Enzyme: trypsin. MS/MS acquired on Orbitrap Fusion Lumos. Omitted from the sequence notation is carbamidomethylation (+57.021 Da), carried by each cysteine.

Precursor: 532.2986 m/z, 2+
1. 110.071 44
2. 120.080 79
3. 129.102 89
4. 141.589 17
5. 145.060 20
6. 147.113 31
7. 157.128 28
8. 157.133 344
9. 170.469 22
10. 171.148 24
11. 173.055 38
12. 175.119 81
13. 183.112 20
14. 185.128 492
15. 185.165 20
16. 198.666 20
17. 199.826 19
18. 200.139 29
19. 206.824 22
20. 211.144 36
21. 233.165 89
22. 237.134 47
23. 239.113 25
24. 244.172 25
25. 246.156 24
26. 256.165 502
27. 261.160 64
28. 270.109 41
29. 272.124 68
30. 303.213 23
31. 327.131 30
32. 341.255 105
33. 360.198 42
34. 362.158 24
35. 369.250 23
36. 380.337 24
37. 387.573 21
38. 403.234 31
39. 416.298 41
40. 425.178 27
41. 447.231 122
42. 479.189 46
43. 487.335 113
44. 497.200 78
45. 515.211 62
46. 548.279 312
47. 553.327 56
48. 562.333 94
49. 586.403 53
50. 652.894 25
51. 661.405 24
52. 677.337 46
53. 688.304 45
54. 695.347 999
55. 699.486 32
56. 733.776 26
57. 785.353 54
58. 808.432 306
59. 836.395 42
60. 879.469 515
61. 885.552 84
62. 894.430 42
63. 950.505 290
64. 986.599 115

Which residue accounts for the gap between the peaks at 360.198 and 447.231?
The step is 87.033; serine (S) has residue mass 87.032 and matches it.

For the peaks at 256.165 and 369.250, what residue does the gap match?
The interval measures 113.085 and matches leucine or isoleucine (L/I), residue mass 113.084.

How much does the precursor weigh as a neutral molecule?
From (m/z − 1.00728) × 2 we get 1062.583 Da.

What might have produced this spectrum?
1) IAAIFTSGGAR - 99%

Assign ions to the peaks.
[(175.12, "y1"), (246.16, "y2"), (360.20, "y4"), (447.23, "y5"), (548.28, "y6"), (695.35, "y7"), (808.43, "y8"), (879.47, "y9"), (950.51, "y10"), (185.13, "b2"), (256.17, "b3"), (369.25, "b4"), (677.34, "y7-H2O"), (157.13, "a2"), (341.26, "a4"), (145.06, "SG internal"), (233.17, "IF-CO internal"), (261.16, "IF internal"), (403.23, "AAIF internal"), (120.08, "Imm-F")]

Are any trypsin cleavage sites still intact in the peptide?
No.

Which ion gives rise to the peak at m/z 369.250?
The peak at m/z 369.250 belongs to b4, i.e. the first 4 residues (IAAI), charge 1+.

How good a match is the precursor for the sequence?
A theoretical m/z of 532.2984 puts the error at +0.4 ppm.

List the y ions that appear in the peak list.
y1, y2, y4, y5, y6, y7, y8, y9 and y10.